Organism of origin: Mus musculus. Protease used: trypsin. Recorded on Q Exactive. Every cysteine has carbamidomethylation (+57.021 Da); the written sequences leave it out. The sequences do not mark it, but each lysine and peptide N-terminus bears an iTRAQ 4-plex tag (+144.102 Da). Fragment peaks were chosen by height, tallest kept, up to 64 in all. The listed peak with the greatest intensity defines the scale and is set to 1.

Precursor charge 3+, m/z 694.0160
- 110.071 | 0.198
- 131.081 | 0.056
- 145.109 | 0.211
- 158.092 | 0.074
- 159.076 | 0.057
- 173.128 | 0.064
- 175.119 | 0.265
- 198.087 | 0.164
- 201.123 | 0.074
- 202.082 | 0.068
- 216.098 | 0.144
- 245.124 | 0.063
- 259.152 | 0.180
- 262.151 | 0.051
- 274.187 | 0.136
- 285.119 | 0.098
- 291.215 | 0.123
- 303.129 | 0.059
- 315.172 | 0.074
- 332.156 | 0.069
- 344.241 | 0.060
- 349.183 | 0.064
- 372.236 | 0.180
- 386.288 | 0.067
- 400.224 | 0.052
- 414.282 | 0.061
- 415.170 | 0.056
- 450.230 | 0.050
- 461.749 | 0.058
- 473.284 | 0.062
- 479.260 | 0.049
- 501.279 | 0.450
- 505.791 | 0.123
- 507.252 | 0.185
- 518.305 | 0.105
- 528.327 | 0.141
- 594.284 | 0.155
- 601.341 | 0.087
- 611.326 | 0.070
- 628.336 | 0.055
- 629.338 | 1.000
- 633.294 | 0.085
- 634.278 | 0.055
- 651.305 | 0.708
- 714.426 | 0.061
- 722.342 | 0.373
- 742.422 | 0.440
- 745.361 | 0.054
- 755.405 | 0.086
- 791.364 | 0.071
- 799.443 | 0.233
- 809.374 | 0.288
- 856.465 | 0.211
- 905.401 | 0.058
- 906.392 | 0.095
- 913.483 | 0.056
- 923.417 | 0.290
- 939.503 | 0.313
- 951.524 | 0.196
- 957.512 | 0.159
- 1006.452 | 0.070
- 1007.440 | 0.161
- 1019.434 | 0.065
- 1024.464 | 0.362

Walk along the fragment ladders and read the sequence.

The precursor appears at m/z 694.0160 with charge 3+; its neutral mass is 2079.026 Da.

y series | from C-terminus | start H2O + H+ (19.018):
y1 175.119: +156.101 = R
y2 262.151: +87.032 = S
y3 349.183: +87.032 = S
y4 450.230: +101.047 = T
y5 507.252: +57.022 = G
y6 594.284: +87.032 = S
y7 651.305: +57.021 = G
y8 722.342: +71.037 = A
y9 809.374: +87.032 = S
y10 923.417: +114.043 = N
y11 1024.464: +101.047 = T
From the last y ion to the intact peptide (MH+): 1055.57 = an unresolved gap

b series | from N-terminus | start H+ (1.007):
b1 259.152: +258.145 = N with the terminal +144.10
b2 372.236: +113.084 = L/I
b3 501.279: +129.043 = E
b4 629.338: +128.059 = Q
b5 742.422: +113.084 = L/I
b6 799.443: +57.021 = G
b7 856.465: +57.022 = G
b8 957.512: +101.047 = T

Joining the ladders at b 957.512 and y 1024.464: 99.06 = V

Match = NLEQLGGTVTNSAGSGTSSR, mass (calc.) = 2079.031 Da. The steps do not tell L from I, so the letters chosen there are not shown by the ladders.

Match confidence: very strong
Fragment ions:
  131.081 internal-GT-CO
  145.109 intact tag
  158.092 y1-NH3
  159.076 internal-GT
  173.128 internal-TV-CO
  175.119 y1
  198.087 internal-TN-H2O
  201.123 internal-TV
  202.082 internal-NS
  216.098 internal-TN
  245.124 y2-NH3
  259.152 b1
  262.151 y2
  285.119 internal-TNS-H2O
  303.129 internal-TNS
  332.156 y3-NH3
  344.241 a2
  349.183 y3
  372.236 b2
  450.230 y4
  473.284 a3
  501.279 b3
  507.252 y5
  594.284 y6
  601.341 a4
  611.326 b4-H2O
  629.338 b4
  633.294 y7-H2O
  634.278 y7-NH3
  651.305 y7
  714.426 a5
  722.342 y8
  742.422 b5
  791.364 y9-H2O
  799.443 b6
  809.374 y9
  856.465 b7
  905.401 y10-H2O
  906.392 y10-NH3
  923.417 y10
  939.503 b8-H2O
  957.512 b8
  1006.452 y11-H2O
  1007.440 y11-NH3
  1024.464 y11